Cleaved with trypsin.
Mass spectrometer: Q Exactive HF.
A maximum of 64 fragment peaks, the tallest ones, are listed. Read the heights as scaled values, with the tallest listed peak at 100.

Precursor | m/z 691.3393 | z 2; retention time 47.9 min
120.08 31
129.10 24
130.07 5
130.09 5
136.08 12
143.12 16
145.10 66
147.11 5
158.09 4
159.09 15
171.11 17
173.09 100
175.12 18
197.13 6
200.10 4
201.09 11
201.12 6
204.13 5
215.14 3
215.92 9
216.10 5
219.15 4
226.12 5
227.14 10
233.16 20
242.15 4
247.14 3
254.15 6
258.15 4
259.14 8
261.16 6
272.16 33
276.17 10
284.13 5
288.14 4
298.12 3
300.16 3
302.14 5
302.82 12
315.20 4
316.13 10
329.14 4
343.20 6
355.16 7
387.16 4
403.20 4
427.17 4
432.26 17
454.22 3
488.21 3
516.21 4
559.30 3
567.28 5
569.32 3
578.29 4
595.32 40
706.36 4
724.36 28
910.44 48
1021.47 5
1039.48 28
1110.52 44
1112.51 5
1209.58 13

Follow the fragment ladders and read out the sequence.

Given a precursor m/z of 691.3393 and a charge of 2+, the neutral mass equals 1380.664 Da.

The y ions, taken from the C-terminus, build up from water plus a proton (19.018):
y1 175.12: +156.10 = R
y2 276.17: +101.05 = T
y? 432.26: +156.09 = a gap that may be R, or G + V (this step gives no order)
y? 595.32: +163.06 = Y
y? 724.36: +129.04 = E
y? 910.44: +186.08 = W
y? 1039.48: +129.04 = E
y? 1110.52: +71.04 = A
y? 1209.58: +99.06 = V
The whole peptide (MH+) lies 172.09 above the last y ion, matching a gap that may be A + T (this step gives no order)

b ladder (N-terminus first), start = proton (1.007):
b2 173.09: +172.08 = a gap that may be A + T (this step gives no order)
b3 272.16: +99.07 = V
b4 343.20: +71.04 = A

From these steps alone: [gap 172.08]VAEWEY[gap 156.09]TR.

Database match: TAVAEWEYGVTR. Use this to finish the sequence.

172.08 = TA (calculated 172.085)
156.09 = GV (calculated 156.090)
Total: 1380.667 Da calculated, 1380.664 Da from the precursor.

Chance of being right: 0.99
Ion assignments: 173.09 b2, 145.10 a2, 910.44 y7, 1110.52 y9, 595.32 y5, 272.16 b3, 724.36 y6, 1039.48 y8, 175.12 y1, 432.26 y4, 171.11 internal AV, 143.12 internal AV-CO, 159.09 immonium W, 1209.58 y10, 136.08 immonium Y, 201.09 internal AE, 316.13 internal EW, 276.17 y2, 259.14 y2-NH3, 343.20 b4, 254.15 b3-H2O, 201.12 internal VT, 1021.47 y8-H2O, 516.21 internal AEWE, 158.09 y1-NH3, 578.29 y5-NH3, 315.20 a4, 706.36 y6-H2O, 242.15 internal AVA, 288.14 internal EW-CO, 298.12 internal EW-H2O, 300.16 internal VAE